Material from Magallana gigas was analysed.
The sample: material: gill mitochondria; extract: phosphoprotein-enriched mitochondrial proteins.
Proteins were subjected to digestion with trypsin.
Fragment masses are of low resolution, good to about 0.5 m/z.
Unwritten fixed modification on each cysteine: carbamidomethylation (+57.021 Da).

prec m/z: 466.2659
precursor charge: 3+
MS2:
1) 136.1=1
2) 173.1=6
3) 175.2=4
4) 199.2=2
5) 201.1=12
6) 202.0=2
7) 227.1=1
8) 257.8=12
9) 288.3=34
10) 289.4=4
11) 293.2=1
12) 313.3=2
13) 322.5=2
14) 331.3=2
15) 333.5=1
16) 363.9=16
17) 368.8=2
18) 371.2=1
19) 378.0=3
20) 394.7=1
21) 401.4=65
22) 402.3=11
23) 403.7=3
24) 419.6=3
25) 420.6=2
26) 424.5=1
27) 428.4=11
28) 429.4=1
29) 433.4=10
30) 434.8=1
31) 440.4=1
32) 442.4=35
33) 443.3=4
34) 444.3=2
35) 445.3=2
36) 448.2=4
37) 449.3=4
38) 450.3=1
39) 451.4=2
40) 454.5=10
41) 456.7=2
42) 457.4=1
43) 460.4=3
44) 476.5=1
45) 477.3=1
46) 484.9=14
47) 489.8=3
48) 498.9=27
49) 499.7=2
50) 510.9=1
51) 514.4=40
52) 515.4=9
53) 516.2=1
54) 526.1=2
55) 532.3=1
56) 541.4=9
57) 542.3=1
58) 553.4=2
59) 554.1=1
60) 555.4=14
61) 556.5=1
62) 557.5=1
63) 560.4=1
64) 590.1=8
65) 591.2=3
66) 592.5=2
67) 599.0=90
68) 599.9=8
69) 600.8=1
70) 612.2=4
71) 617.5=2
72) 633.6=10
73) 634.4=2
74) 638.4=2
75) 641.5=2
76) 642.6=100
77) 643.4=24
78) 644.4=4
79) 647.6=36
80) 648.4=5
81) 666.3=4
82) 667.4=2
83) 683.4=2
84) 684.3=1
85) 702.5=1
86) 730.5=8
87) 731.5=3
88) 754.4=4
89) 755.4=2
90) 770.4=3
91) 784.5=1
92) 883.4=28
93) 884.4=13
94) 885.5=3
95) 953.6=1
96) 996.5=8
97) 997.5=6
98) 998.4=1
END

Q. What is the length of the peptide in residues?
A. Length: 11 residues.

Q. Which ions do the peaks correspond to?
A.
173.1,a_2
175.2,y_1
201.1,b_2
257.8,y_4^2
288.3,y_2
401.4,y_3
402.3,y_3+i
403.7,y_6^2
433.4,b_7-H2O^2
442.4,b_7^2
489.8,b_8-H2O^2
498.9,b_8^2
514.4,y_4
515.4,y_4+i
541.4,y_8^2
555.4,b_9^2
599.0,y_9^2
633.6,y_10-H2O^2
642.6,y_10^2
754.4,b_6
883.4,b_7
884.4,b_7+i
996.5,b_8
997.5,b_8+i

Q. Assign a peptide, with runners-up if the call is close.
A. LSDKFYEILIR 0.99

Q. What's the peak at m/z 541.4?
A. The peak at m/z 541.4 is the ion y_8^2, which here means the last 8 residues (KFYEILIR), charge 2+.

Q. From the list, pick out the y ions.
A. y1, y2, y3, y4, y6, y8, y9 and y10.